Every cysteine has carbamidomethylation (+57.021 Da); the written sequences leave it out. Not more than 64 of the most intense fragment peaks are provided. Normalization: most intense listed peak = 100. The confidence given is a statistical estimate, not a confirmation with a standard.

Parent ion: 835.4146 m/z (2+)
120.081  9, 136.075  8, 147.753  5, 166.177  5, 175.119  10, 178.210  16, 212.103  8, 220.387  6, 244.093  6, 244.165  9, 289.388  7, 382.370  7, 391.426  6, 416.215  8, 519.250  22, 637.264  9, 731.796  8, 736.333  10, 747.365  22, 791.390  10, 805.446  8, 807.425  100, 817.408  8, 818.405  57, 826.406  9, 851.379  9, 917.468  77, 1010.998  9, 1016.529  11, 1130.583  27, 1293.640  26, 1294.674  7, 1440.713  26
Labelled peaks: 120.081 -> immonium F, 136.075 -> immonium Y, 175.119 -> y1, 212.103 -> b2-H2O, 244.093 -> internal-DQ, 519.250 -> y4, 637.264 -> b5-NH3, 736.333 -> b6-NH3, 747.365 -> y6, 818.405 -> y7, 826.406 -> precursor-H2O(2+), 917.468 -> y8, 1016.529 -> y9, 1130.583 -> y10, 1293.640 -> y11, 1440.713 -> y12
Best match: QTFYNVVAIDQSER
Certainty: high
Modifications: none
Formula: C73H112N20O25
Calculated mass: 1668.8107 Da
Bond coverage: 9 of 13
Taxon: Trichoplusia ni
Observed mass: 1668.815 Da
Stretches of unproven order: Q1-T2, I9-D10, Q11-E13

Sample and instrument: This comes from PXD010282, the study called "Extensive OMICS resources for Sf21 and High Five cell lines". The study's record names Spodoptera frugiperda and Trichoplusia ni. Experimental condition: strain: High Five; material: cells; extract: tryptic peptides, high pH reversed-phase prefractionated; method: MaxQuant Andromeda peak list, HCD FTMS. Proteolytic enzyme: trypsin. The software merged each recognised isotope cluster into one peak at charge 1.